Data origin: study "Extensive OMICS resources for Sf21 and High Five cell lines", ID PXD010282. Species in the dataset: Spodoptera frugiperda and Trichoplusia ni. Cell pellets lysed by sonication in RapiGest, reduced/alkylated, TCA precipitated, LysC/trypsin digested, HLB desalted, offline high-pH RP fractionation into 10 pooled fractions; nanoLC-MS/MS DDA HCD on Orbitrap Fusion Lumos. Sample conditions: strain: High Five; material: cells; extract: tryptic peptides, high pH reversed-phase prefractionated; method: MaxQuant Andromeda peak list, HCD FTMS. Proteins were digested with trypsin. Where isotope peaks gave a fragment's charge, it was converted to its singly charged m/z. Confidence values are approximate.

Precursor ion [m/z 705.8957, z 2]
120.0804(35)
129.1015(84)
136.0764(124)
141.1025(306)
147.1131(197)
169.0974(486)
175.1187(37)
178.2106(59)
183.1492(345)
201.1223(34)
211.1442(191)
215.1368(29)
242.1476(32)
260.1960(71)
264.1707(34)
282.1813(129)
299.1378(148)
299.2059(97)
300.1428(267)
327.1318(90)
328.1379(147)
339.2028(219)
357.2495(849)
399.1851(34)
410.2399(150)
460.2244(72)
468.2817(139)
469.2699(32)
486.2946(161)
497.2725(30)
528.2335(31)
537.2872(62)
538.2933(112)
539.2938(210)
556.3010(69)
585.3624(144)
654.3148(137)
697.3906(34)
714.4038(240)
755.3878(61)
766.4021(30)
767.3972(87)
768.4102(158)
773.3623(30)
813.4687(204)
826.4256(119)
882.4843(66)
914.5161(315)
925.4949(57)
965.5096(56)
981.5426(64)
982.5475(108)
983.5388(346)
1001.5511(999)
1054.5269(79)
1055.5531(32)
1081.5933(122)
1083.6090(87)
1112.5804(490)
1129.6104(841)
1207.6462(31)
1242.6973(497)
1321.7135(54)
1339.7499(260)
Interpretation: APIQSTVEVEPLK (0.99)
Molecular formula: C63H107N15O21; Calculated mass: 1409.7766 Da; Error: +0.2 ppm; Intensity explained: 75%; Cleavages seen: 12 of 12; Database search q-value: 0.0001; Source protein: Nesprin-1-like isoform X1 (LOC113497210, A0A7E5VVT2); Position in protein: 13037-13049; Observed mass: 1409.777 Da
Matched peaks: y1-18 = 129.1015; a2 = 141.1025; y1 = 147.1131; b2 = 169.0974; int(PI-28) = 183.1492; int(TV) = 201.1223; int(PI) = 211.1442; int(IQ) = 242.1476; y2 = 260.1960; b3-18 = 264.1707; b3 = 282.1813; int(PIQ) = 339.2028; y3 = 357.2495; b4 = 410.2399; y4-18 = 468.2817; y4-17 = 469.2699; y4 = 486.2946; b5 = 497.2725; y10-18^2+ = 556.3010; y5 = 585.3624; b7 = 697.3906; y6 = 714.4038; y7 = 813.4687; b8 = 826.4256; y8 = 914.5161; b9 = 925.4949; y9-18 = 983.5388; y9 = 1001.5511; y10-17 = 1112.5804; y10 = 1129.6104; y11 = 1242.6973; y12 = 1339.7499